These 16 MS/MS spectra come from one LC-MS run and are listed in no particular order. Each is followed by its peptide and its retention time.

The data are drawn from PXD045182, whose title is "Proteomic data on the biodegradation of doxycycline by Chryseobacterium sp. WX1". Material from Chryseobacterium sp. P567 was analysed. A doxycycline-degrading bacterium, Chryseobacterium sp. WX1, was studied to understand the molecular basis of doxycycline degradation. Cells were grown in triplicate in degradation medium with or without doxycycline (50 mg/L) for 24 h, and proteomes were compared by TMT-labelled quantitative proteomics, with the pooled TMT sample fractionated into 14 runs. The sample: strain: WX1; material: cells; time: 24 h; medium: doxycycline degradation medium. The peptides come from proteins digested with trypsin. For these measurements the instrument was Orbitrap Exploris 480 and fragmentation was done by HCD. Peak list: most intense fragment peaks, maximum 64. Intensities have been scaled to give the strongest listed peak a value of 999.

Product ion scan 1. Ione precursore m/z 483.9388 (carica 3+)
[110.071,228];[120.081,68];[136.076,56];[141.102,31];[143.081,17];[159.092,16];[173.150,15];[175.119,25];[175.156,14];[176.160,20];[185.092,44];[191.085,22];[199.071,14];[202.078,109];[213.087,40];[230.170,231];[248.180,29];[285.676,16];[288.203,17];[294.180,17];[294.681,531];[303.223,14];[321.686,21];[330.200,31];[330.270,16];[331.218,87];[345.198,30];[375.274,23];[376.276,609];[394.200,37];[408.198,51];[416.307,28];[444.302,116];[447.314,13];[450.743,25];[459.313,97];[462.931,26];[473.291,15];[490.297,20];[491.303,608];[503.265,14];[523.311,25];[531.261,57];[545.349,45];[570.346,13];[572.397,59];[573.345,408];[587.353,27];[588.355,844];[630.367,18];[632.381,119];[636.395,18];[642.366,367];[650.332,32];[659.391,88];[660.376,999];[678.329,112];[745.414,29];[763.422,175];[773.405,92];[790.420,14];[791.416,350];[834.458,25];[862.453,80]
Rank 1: [TMT6plex]-TLESMAPDK[TMT6plex] (0.99)
Fragment assignments:
185.09  PD-CO internal
213.09  PD internal
230.17  tag ion
285.68  y3-H2O^2
294.68  y3^2
303.22  a1
321.69  y4-NH3^2
330.20  y4^2
331.22  b1
376.28  y1
416.31  a2
444.30  b2
473.29  y2-H2O
491.30  y2
545.35  a3
570.35  y3-H2O
573.35  b3
588.36  y3
632.38  a4
642.37  b4-H2O
659.39  y4
660.38  b4
763.42  a5
773.41  b5-H2O
791.42  b5
834.46  a6
862.45  b6
Retention time: 27.2 min

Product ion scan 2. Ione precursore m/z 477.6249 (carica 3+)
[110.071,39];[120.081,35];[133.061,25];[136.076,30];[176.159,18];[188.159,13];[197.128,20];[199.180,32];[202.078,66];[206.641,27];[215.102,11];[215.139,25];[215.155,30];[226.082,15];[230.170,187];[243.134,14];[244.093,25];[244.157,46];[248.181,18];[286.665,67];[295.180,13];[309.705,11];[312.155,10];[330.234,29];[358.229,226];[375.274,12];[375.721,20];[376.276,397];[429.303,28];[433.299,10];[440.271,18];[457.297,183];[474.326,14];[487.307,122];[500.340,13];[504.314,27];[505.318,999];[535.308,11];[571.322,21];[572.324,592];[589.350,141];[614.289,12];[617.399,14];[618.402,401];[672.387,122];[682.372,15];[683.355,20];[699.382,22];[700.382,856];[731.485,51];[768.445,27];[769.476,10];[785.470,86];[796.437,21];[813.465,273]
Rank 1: [TMT6plex]-QVDQLIEK[TMT6plex] (0.99)
Fragment assignments:
215.10  VD internal
215.14  IE-CO internal
230.17  tag ion
243.13  IE internal
244.09  DQ internal
244.16  y2-H2O^2
309.71  y3^2
330.23  a1
358.23  b1
376.28  y1
429.30  a2
440.27  b2-NH3
457.30  b2
487.31  y2-H2O
505.32  y2
572.32  b3
618.40  y3
672.39  a4
682.37  b4-H2O
683.36  b4-NH3
700.38  b4
731.49  y4
785.47  a5
796.44  b5-NH3
813.47  b5
Retention time: 30.2 min

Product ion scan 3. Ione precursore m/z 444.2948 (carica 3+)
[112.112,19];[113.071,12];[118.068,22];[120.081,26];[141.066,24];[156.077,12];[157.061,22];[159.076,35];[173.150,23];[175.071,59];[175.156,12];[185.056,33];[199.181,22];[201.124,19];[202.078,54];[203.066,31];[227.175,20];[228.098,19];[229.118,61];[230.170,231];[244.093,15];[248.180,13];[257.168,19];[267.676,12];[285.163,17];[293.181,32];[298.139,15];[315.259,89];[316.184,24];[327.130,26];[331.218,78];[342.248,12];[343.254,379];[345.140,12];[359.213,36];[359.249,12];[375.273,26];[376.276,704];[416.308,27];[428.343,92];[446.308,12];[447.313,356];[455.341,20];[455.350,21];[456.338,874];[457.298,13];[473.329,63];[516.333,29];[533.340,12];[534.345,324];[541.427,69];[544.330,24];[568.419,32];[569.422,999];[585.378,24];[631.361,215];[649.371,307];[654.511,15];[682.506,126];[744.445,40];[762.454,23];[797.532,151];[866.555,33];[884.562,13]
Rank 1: [TMT6plex]-LILLDSAK[TMT6plex] (0.99)
Fragment assignments:
141.07  SA-H2O internal
159.08  SA internal
175.07  DS-CO internal
185.06  DS-H2O internal
199.18  IL-CO internal
201.12  LD-CO internal
203.07  DS internal
227.18  IL internal
229.12  LD internal
230.17  tag ion
267.68  y3^2
315.26  a1
316.18  y4-H2O^2
343.25  b1
359.25  y1-NH3
376.28  y1
428.34  a2
447.31  y2
456.34  b2
516.33  y3-H2O
534.35  y3
541.43  a3
569.42  b3
631.36  y4-H2O
649.37  y4
654.51  a4
682.51  b4
744.45  y5-H2O
762.45  y5
797.53  b5
866.56  b6-H2O
884.56  b6
Retention time: 38.7 min

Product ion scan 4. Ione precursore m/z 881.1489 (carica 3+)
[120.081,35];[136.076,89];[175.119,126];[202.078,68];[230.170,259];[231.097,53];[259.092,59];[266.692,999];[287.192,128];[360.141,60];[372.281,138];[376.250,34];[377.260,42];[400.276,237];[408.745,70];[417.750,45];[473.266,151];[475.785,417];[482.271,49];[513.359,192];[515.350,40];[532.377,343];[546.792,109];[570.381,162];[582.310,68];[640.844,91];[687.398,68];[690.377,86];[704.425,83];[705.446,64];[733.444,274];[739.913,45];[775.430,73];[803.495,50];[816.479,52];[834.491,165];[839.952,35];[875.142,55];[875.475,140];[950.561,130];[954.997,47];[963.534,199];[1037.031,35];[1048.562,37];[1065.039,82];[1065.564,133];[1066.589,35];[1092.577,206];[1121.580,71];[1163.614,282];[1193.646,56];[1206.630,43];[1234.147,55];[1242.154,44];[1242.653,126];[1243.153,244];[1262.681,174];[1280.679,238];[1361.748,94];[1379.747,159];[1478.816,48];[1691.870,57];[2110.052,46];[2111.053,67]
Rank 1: [TMT6plex]-GILGYTEEAVVSQDFVGDK[TMT6plex]R (0.99)
Fragment assignments:
120.08  Imm-F
136.08  Imm-Y
175.12  y1
230.17  tag ion
231.10  TE internal
259.09  EE internal
266.69  y2^2
287.19  b1
360.14  TEE internal
372.28  a2
400.28  b2
475.79  y6^2
513.36  b3
515.35  y2-NH3
532.38  y2
570.38  b4
640.84  y9^2
687.40  y4-NH3
690.38  y10^2
704.43  y4
705.45  a5
733.44  b5
739.91  y11^2
775.43  y12^2
803.50  y5
816.48  b6-H2O
834.49  b6
839.95  y13^2
875.14  precursor-H2O^3
875.48  precursor-NH3^3
950.56  y6
955.00  y15^2
963.53  b7
1048.56  y7-NH3
1065.04  y17^2
1092.58  b8
1121.58  y18^2
1163.61  b9
1193.65  y8
1262.68  b10
1280.68  y9
1361.75  b11
1379.75  y10
1478.82  y11
1691.87  b14
2110.05  b18
2111.05  y17-H2O
Retention time: 39.4 min

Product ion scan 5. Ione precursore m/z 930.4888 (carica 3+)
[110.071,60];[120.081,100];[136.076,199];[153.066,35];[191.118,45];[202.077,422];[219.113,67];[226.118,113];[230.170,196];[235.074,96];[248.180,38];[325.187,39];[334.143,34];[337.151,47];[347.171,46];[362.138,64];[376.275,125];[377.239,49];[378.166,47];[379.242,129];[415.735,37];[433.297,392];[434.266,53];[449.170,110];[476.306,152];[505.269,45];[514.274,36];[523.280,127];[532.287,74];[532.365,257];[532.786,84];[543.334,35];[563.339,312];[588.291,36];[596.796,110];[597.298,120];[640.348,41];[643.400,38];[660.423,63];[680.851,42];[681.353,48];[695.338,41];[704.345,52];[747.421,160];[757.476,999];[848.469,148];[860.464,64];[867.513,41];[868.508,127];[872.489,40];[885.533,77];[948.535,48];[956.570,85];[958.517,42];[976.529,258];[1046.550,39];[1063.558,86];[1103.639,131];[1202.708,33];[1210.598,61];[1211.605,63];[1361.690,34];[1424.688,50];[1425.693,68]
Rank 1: [TMT6plex]-FVSPSTQSM[Oxidation]VDYVFAQPQVGK[TMT6plex] (0.99)
Fragment assignments:
120.08  Imm-F
136.08  Imm-Y
191.12  FA-CO internal
219.11  FA internal
226.12  QP internal
230.17  tag ion
235.07  SM[Oxidation] internal
325.19  PQV internal
334.14  SM[Oxidation]V internal
347.17  FAQ internal
362.14  M[Oxidation]VD internal
376.28  y1
377.24  b1
378.17  VDY internal
379.24  y5^2
433.30  y2
449.17  SM[Oxidation]VD internal
476.31  b2
532.37  y3
563.34  b3
643.40  y4-NH3
660.42  y4
747.42  b5
757.48  y5
848.47  b6
868.51  y6-NH3
885.53  y6
948.54  a7
956.57  y7
958.52  b7-H2O
976.53  b7
1063.56  b8
1103.64  y8
1202.71  y9
1210.60  b9
1211.61  b9 isotope
1424.69  b11
1425.69  b11 isotope
Retention time: 38.5 min

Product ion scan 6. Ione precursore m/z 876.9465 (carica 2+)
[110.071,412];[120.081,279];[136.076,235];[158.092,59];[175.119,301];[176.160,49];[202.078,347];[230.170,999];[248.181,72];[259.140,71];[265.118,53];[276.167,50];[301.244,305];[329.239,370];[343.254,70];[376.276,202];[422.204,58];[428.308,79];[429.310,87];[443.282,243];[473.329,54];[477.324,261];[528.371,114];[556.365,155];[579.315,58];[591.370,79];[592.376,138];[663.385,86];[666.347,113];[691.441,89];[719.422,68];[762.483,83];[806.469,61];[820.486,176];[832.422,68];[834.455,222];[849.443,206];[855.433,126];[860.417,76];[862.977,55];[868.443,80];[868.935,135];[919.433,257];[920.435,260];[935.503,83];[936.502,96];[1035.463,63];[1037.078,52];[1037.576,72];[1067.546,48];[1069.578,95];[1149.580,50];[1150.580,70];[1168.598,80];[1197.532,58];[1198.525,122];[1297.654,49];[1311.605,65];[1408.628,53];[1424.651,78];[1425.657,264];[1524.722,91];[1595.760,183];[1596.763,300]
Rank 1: [TMT6plex]-VNLYDTMTFYTR (0.99)
Fragment assignments:
120.08  Imm-F
136.08  Imm-Y
158.09  y1-NH3
175.12  y1
230.17  tag ion
259.14  y2-NH3
276.17  y2
301.24  a1
329.24  b1
422.20  y3-NH3
443.28  b2
528.37  a3
556.37  b3
719.42  b4
834.46  b5
919.43  y7
920.44  y7 isotope
935.50  b6
936.50  b6 isotope
1149.58  b8-H2O
1150.58  b8-H2O isotope
1197.53  y9
1424.65  y11
Retention time: 39.0 min

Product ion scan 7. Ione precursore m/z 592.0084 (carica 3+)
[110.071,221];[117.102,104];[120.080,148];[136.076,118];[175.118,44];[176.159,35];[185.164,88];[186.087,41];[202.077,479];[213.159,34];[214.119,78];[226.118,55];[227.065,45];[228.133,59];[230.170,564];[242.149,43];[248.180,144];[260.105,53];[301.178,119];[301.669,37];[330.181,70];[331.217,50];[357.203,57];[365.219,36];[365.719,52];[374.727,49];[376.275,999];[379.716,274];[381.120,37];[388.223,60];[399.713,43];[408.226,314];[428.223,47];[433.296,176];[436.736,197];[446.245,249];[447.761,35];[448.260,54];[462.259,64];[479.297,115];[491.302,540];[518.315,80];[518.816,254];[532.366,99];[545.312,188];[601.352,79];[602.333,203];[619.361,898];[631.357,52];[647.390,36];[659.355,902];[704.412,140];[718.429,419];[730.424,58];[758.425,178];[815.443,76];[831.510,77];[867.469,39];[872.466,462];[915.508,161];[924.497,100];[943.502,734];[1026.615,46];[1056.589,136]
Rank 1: [TMT6plex]-TDVNVGGALVQDK[TMT6plex] (0.99)
Fragment assignments:
185.16  LV-CO internal
186.09  GGA internal
213.16  LV internal
214.12  VN internal
228.13  VQ internal
230.17  tag ion
242.15  GAL internal
301.18  y3-H2O^2
301.67  y3-NH3^2
331.22  b1
376.28  y1
446.25  b2
491.30  y2
545.31  b3
601.35  y3-H2O
602.33  y3-NH3
619.36  y3
631.36  a4
659.36  b4
718.43  y4
730.42  a5
758.43  b5
815.44  b6
831.51  y5
872.47  b7
915.51  a8
943.50  b8
1056.59  b9
Retention time: 30.4 min

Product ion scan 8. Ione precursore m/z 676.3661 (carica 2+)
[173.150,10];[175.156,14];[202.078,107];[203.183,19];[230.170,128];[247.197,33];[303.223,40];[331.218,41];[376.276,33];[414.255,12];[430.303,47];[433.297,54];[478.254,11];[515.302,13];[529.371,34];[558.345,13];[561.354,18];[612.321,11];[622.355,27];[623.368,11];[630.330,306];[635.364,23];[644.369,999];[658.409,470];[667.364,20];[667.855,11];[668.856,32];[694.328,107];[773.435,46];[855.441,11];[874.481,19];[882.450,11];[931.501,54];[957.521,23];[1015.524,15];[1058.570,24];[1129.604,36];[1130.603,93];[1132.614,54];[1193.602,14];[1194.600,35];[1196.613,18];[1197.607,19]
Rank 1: [TMT6plex]-TM[Oxidation]TDPQGK[TMT6plex] (0.99)
Fragment assignments:
230.17  tag ion
303.22  a1
331.22  b1
376.28  y1
414.26  b2-CH4SO
433.30  y2
478.25  b2
515.30  b3-CH4SO
561.35  y3
630.33  b4-CH4SO
644.37  precursor-CH4SO^2
658.41  y4
667.36  precursor-H2O^2
667.86  precursor-NH3^2
694.33  b4
773.44  y5
855.44  b6-CH4SO
874.48  y6
957.52  y7-CH4SO
Retention time: 13.2 min

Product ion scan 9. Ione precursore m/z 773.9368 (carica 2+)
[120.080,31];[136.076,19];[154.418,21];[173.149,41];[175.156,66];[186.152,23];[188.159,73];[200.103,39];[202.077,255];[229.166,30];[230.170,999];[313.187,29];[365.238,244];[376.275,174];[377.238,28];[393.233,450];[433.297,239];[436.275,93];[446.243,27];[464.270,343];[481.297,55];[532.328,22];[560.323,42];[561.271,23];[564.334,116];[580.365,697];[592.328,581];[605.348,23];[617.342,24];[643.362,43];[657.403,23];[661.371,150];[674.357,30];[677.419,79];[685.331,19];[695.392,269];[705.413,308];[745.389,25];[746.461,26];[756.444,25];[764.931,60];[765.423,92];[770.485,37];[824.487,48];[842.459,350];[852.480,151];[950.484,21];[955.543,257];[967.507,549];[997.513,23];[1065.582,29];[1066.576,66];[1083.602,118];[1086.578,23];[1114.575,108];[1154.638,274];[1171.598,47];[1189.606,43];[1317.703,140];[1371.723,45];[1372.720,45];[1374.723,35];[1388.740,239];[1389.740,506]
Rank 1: [TMT6plex]-YAQLFDFGK[TMT6plex] (0.99)
Fragment assignments:
120.08  Imm-F
136.08  Imm-Y
200.10  AQ internal
230.17  tag ion
313.19  AQL internal
365.24  a1
376.28  y1
393.23  b1
433.30  y2
436.28  a2
464.27  b2
564.33  a3
580.37  y3
592.33  b3
677.42  a4
695.39  y4
705.41  b4
764.93  precursor-H2O^2
765.42  precursor-NH3^2
824.49  a5
842.46  y5
852.48  b5
950.48  b6-NH3
955.54  y6
967.51  b6
1065.58  y7-H2O
1066.58  y7-NH3
1083.60  y7
1086.58  a7
1114.58  b7
1154.64  y8
1171.60  b8
Retention time: 40.6 min

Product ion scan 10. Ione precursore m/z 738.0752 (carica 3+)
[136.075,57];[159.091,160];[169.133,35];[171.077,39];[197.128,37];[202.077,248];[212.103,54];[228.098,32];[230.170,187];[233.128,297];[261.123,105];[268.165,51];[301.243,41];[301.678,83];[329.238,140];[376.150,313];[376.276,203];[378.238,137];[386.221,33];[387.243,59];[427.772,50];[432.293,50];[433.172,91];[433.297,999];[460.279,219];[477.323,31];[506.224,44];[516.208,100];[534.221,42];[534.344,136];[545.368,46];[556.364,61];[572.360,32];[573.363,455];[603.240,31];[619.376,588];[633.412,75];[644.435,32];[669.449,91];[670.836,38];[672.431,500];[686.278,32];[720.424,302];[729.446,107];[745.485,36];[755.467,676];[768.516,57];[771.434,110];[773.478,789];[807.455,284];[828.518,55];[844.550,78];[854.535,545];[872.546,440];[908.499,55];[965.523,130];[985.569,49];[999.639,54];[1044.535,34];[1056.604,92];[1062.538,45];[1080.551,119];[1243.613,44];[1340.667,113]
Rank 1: [TMT6plex]-VMLVTVPYDGTSTWGK[TMT6plex] (0.99)
Fragment assignments:
136.08  Imm-Y
159.09  Imm-W
169.13  VP-CO internal
197.13  VP internal
230.17  tag ion
233.13  PY-CO internal
261.12  PY internal
301.24  a1
301.68  y3-NH3^2
329.24  b1
376.15  PYD internal
376.28  y1
433.17  PYDG internal
433.30  y2
460.28  b2
534.22  PYDGT internal
545.37  a3
573.36  b3
619.38  y3
644.44  a4
670.84  y10^2
672.43  b4
720.42  y4
745.49  a5
755.47  b5-H2O
773.48  b5
807.46  y5
844.55  a6
854.54  b6-H2O
872.55  b6
908.50  y6
965.52  y7
1062.54  y8-H2O
1080.55  y8
1243.61  y9
1340.67  y10
Further peaks fit a co-eluting peptide: [TMT6plex]-VLNIVC[Carbamidomethyl]GAPNVEAGQTVPVAVVGTK[TMT6plex] (4+, m/z 738.43): y2 477.32, y3 534.34, b3 556.36, y4 633.41, b4 669.45, b5 768.52, b7 985.57, y8 999.64, b8 1056.60
Retention time: 41.5 min

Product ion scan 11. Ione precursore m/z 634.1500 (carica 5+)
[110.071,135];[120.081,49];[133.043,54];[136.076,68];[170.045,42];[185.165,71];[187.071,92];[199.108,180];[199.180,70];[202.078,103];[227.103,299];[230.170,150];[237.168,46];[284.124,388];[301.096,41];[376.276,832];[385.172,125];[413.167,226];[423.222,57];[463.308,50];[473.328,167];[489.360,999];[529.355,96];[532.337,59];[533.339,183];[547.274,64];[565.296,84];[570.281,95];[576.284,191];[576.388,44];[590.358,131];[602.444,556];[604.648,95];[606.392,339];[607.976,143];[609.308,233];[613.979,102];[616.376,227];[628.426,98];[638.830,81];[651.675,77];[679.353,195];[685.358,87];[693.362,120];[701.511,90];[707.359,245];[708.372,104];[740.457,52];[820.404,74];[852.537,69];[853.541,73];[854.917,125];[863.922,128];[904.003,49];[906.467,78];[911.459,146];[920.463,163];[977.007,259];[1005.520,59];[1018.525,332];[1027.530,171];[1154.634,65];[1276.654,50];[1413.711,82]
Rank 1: [TMT6plex]-TYDVHGVQFHPESILTPEGEVIIK[TMT6plex] (0.99)
Fragment assignments:
110.07  Imm-H
120.08  Imm-F
136.08  Imm-Y
187.07  EG internal
199.11  TP internal
227.10  PE internal
230.17  tag ion
284.12  PEG internal
376.28  y1
385.17  TPEG internal
413.17  PEGE internal
423.22  b5^2
489.36  y2
547.27  b12^3
565.30  b8^2
576.28  b13^3
602.44  y3
609.31  b3
613.98  b14^3
638.83  b9^2
651.68  b15^3
685.36  b16^3
701.51  y4
707.36  b10^2
708.37  b4
820.40  b12^2
854.92  b13-H2O^2
863.92  b13^2
911.46  b14-H2O^2
920.46  b14^2
977.01  b15^2
1018.53  b16-H2O^2
1027.53  b16^2
1276.65  b9
1413.71  b10
Retention time: 37.9 min

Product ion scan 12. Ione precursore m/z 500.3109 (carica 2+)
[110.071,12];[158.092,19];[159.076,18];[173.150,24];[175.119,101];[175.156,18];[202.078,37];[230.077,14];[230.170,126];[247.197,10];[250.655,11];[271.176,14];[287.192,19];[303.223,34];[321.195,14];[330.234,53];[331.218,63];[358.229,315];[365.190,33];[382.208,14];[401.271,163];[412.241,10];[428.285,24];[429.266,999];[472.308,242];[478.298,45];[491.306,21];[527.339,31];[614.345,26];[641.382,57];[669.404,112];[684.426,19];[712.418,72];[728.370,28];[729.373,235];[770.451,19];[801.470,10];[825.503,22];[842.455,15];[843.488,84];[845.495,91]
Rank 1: [TMT6plex]-TPVNALR (0.98)
Fragment assignments:
158.09  y1-NH3
175.12  y1
230.17  tag ion
271.18  y2-NH3
303.22  a1
331.22  b1
491.31  precursor-H2O^2
527.34  b3
641.38  b4
669.40  y6
684.43  a5
712.42  b5
825.50  b6
Retention time: 19.1 min

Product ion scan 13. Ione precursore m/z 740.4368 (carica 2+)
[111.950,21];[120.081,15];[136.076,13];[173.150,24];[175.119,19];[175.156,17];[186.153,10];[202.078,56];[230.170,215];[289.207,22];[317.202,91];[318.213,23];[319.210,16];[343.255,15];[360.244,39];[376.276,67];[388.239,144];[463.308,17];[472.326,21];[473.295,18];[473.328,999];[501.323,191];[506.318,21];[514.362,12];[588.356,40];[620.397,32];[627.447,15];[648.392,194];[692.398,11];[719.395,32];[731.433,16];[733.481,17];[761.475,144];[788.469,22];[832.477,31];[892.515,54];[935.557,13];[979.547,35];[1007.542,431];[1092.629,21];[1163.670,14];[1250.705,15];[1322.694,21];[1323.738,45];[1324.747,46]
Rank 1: [TMT6plex]-SALFLMDPK[TMT6plex] (0.99)
Fragment assignments:
120.08  Imm-F
230.17  tag ion
289.21  a1
317.20  b1
360.24  a2
376.28  y1
388.24  b2
473.33  y2
501.32  b3
588.36  y3
620.40  a4
648.39  b4
719.40  y4
731.43  precursor-H2O^2
733.48  a5
761.48  b5
832.48  y5
892.52  b6
979.55  y6
1007.54  b7
1092.63  y7
1163.67  y8
Retention time: 39.2 min

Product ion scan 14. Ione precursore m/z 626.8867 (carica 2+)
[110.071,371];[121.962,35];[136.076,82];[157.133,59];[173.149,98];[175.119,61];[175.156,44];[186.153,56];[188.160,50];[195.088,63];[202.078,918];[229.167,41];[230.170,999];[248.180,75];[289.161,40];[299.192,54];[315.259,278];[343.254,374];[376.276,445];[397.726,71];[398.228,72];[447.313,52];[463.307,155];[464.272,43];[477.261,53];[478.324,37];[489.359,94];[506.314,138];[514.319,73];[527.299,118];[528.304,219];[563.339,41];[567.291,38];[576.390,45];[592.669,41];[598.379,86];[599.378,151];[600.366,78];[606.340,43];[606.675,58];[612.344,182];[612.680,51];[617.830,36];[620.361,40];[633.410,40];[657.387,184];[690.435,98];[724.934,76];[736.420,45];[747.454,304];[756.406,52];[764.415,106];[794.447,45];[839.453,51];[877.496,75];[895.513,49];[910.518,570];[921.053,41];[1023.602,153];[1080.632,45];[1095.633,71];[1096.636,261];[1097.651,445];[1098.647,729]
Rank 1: [TMT6plex]-IYGNSIK[TMT6plex] (0.99)
Fragment assignments:
136.08  Imm-Y
230.17  tag ion
315.26  a1
343.25  b1
376.28  y1
478.32  a2
489.36  y2
506.31  b2
563.34  b3
576.39  y3
690.44  y4
736.42  a5
747.45  y5
764.42  b5
877.50  b6
910.52  y6
Retention time: 26.6 min

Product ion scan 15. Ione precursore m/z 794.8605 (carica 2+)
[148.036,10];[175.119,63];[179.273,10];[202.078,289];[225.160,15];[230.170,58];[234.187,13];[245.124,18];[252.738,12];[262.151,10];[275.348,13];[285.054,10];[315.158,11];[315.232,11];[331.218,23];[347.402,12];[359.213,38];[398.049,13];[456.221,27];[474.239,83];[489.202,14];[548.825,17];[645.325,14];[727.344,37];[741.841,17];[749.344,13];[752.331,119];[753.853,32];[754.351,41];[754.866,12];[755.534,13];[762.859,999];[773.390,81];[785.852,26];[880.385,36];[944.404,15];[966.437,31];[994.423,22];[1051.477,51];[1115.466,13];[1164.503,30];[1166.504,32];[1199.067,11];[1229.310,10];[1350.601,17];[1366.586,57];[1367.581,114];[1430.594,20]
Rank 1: [TMT6plex]-EDYDQNM[Oxidation]SVSR (0.99)
Fragment assignments:
175.12  y1
230.17  tag ion
245.12  y2-NH3
262.15  y2
331.22  a1
359.21  b1
474.24  b2
752.33  b4
762.86  precursor-CH4SO^2
773.39  y7-CH4SO
785.85  precursor-H2O^2
880.39  b5
966.44  a6
994.42  b6
1051.48  y9-CH4SO
1115.47  y9
1164.50  b8-CH4SO
1166.50  y10-CH4SO
1350.60  b10-CH4SO
Retention time: 12.7 min

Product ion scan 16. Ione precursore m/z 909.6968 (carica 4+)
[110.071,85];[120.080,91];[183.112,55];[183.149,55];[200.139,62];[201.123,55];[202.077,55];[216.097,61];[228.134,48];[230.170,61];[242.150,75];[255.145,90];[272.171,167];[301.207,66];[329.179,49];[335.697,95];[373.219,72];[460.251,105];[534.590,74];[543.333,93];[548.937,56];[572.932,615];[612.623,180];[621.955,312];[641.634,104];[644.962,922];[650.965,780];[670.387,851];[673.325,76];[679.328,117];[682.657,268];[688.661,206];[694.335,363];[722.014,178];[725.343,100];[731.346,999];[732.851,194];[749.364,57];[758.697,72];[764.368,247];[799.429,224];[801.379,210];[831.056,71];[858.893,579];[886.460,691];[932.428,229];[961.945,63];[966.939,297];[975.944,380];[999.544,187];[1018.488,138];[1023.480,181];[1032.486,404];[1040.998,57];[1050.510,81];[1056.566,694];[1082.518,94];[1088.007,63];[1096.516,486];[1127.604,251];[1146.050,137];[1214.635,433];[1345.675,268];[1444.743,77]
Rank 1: [TMT6plex]-AIEFNMDREEHDFSLQVMSAGLSEPLSTPR (0.99)
Fragment assignments:
110.07  Imm-H
120.08  Imm-F
183.11  SL-H2O internal
200.14  QV-CO internal
201.12  SL internal
216.10  SAG internal
228.13  QV internal
230.17  tag ion
242.15  LQ internal
255.15  y2-NH3
272.17  y2
301.21  b1
329.18  SLQ internal
335.70  y6^2
373.22  y3
460.25  y4
534.59  b11^3
543.33  b3
572.93  b12^3
621.96  b13^3
650.97  b14^3
670.39  y6
688.66  b15^3
731.35  b16^3
732.85  b10^2
764.37  b17^3
799.43  y7
801.38  b11^2
858.89  b12^2
886.46  y8
932.43  b13^2
966.94  b14-H2O^2
975.94  b14^2
999.54  y9
1023.48  b15-H2O^2
1032.49  b15^2
1050.51  b7
1056.57  y10
1088.01  b16-NH3^2
1096.52  b16^2
1127.60  y11
1146.05  b17^2
1214.64  y12
1345.68  y13
1444.74  y14
Retention time: 41.3 min